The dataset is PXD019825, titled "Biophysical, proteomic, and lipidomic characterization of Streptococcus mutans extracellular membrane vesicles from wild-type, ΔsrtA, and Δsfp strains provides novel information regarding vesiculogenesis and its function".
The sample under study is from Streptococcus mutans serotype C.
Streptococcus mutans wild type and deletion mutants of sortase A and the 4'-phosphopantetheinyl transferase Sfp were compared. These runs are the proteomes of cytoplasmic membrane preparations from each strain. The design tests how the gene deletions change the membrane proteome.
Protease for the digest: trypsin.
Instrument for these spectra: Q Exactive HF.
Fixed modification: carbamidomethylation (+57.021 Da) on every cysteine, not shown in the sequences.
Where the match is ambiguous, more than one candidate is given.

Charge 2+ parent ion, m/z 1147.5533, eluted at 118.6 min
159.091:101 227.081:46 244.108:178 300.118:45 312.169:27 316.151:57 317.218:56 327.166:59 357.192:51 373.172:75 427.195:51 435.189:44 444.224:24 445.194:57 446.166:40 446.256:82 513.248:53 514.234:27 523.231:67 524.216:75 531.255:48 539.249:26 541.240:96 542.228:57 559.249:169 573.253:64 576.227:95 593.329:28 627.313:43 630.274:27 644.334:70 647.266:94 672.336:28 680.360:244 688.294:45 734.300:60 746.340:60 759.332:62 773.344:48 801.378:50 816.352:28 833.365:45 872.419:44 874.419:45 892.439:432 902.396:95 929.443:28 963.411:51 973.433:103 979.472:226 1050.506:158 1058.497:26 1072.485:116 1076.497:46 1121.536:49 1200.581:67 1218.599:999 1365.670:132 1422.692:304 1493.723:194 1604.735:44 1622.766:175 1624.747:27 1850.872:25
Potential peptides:
- WGISDIEAGFPAASPDSFEAVK (near certain)
Formula: C105H152N24O34 | Theoretical neutral mass: 2293.0903 Da | Precursor error: +0.8 ppm | From protein: 2-isopropylmalate synthase (leuA, A0AAX1K392) | Position in protein: 37-58
Peak assignments:
159.091: imm. W
244.108: b2
300.118: internal-SPD
316.151: internal-ISD
317.218: y3
327.166: internal-PAAS
357.192: b3
373.172: internal-GISD
435.189: internal-SFEA
444.224: b4
445.194: internal-SDIE
446.256: y4
531.255: a5
539.249: internal-PAASPD
541.240: b5-H2O
559.249: b5
576.227: internal-PDSFE
593.329: y5
647.266: internal-PDSFEA
672.336: b6
680.360: y6
801.378: b7
872.419: b8
874.419: y8-H2O
892.439: y8
929.443: b9
979.472: y9
1050.506: y10
1058.497: b10-H2O
1076.497: b10
1121.536: y11
1200.581: y12-H2O
1218.599: y12
1365.670: y13
1422.692: y14
1493.723: y15
1622.766: y16
1850.872: y18